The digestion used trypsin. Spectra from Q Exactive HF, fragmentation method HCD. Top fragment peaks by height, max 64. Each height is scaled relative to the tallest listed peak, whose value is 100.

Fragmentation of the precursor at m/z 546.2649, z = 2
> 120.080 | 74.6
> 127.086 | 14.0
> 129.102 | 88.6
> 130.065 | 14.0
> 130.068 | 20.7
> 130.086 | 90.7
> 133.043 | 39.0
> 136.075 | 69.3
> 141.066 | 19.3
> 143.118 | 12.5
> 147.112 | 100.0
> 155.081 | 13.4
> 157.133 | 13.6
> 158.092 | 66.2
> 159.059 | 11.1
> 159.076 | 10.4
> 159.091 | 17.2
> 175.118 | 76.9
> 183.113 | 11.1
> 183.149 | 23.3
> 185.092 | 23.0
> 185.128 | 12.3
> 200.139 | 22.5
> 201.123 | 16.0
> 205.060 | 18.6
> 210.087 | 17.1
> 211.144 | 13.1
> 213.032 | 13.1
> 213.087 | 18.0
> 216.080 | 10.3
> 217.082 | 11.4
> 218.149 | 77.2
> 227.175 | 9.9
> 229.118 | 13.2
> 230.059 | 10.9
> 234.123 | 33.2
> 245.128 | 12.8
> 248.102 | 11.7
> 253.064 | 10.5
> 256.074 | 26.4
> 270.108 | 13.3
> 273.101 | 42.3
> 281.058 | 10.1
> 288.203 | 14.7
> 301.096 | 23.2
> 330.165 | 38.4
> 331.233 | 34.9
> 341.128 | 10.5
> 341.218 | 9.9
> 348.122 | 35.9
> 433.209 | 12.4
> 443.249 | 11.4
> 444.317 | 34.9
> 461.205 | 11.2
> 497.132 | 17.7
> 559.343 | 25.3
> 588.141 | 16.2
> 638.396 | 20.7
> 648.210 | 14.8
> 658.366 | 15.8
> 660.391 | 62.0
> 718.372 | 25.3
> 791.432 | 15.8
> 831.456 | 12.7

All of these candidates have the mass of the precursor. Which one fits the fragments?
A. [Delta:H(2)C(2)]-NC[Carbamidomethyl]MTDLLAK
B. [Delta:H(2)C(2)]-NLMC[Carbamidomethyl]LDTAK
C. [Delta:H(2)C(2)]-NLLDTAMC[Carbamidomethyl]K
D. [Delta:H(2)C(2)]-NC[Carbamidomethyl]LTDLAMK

[Delta:H(2)C(2)]-NC[Carbamidomethyl]MTDLLAK, labeled A. A count of matched b and y ions gives 10 for A, 3 for B, 2 for C and 4 for D.

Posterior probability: 90%
Fragment ions: y1 (147.112), y1-NH3 (130.086), y1-H2O (129.102), y2 (218.149), y6 (660.391), a2 (273.101), immonium C(cam) (133.043), internal TDL (330.165), internal MTD (348.122), y4 (444.317), y3 (331.233), y5 (559.343), b2 (301.096), y2-H2O (200.139), b1 (141.066), y2-NH3 (201.123), y7 (791.432), b5 (648.210), internal TDLL (443.249), internal MTDL (461.205)